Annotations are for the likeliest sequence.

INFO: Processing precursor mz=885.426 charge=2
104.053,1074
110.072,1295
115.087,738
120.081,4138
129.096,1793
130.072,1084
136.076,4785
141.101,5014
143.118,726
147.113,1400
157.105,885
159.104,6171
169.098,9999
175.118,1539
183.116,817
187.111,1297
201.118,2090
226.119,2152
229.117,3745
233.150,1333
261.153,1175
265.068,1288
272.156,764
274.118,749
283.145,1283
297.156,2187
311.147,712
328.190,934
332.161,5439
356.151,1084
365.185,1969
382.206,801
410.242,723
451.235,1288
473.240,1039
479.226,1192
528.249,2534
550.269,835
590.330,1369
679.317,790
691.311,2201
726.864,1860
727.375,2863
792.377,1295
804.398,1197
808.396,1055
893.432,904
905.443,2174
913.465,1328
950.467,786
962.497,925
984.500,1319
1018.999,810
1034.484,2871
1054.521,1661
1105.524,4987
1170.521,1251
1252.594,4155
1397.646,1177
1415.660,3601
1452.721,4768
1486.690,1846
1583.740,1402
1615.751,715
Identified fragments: 147.113 [y(1)] | 365.185 [y(3)] | 528.249 [y(4)] | 691.311 [y(5)] | 804.398 [y(6)] | 905.443 [y(7)] | 1034.484 [y(8)] | 1105.524 [y(9)] | 1252.594 [y(10)] | 1415.660 [y(11)] | 1486.690 [y(12)] | 1583.740 [y(13)] | 792.377 [y(13)^2+] | 187.111 [b(2)] | 1397.646 [y(11)-18] | 169.098 [b(2)-18] | 332.161 [PAY internal] | 479.226 [PAYF internal] | 550.269 [PAYFA internal] | 104.053 [M immonium] | 120.081 [F immonium] | 136.076 [Y immonium]
Candidates:
1) SVPAYFAETLYYSMK 0.99
Molecular formula: C84H120N16O24S | Matched intensity: 48% | Backbone bonds with an ion: 12 of 14 | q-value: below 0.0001 | Protein's organism: Gallus gallus | Residues the ladder does not order: S1-V2, S13-M14

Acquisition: Biological source: Gallus gallus. Experimental condition: strain: specific-pathogen-free White Leghorn; material: spleen; time: 4 days post-infection. The proteins had been digested by trypsin. The measurements were made on Q Exactive.